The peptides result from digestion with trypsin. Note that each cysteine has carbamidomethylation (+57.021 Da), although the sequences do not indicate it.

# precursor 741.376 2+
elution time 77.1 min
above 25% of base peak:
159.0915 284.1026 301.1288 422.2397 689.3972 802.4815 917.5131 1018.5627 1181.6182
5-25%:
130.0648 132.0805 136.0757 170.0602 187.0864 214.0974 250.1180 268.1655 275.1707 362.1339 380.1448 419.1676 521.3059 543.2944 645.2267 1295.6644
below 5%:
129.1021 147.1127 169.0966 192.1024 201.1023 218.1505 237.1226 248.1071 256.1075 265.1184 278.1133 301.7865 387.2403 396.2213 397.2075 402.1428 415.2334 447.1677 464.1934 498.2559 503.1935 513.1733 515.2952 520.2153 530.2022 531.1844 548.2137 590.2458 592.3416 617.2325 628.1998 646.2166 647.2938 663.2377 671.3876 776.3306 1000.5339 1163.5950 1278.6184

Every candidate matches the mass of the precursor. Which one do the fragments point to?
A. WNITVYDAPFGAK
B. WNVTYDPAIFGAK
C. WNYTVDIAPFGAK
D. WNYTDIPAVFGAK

WNYTDIPAVFGAK, candidate D. The number of matched b and y ions is 7 for A, 7 for B, 10 for C and 14 for D.

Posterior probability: 99%
Fragment annotation:
129.1021: y1-H2O+
136.0757: Y immonium
147.1127: y1+
159.0915: W immonium
169.0966: internal-PA
218.1505: y2+
237.1226: internal-YT-CO
250.1180: internal-NY-CO
265.1184: internal-YT
268.1655: internal-PAV
275.1707: y3+
278.1133: internal-NY
284.1026: b2-NH3+
301.1288: b2+
362.1339: internal-YTD-H2O
380.1448: internal-YTD
397.2075: internal-DIPA
415.2334: internal-PAVF
422.2397: y4+
447.1677: b3-NH3+
464.1934: b3+
521.3059: y5+
543.2944: internal-PAVFGA
548.2137: b4-NH3+
592.3416: y6+
663.2377: b5-NH3+
689.3972: y7+
776.3306: b6-NH3+
802.4815: y8+
917.5131: y9+
1000.5339: y10-H2O+
1018.5627: y10+
1163.5950: y11-H2O+
1181.6182: y11+
1295.6644: y12+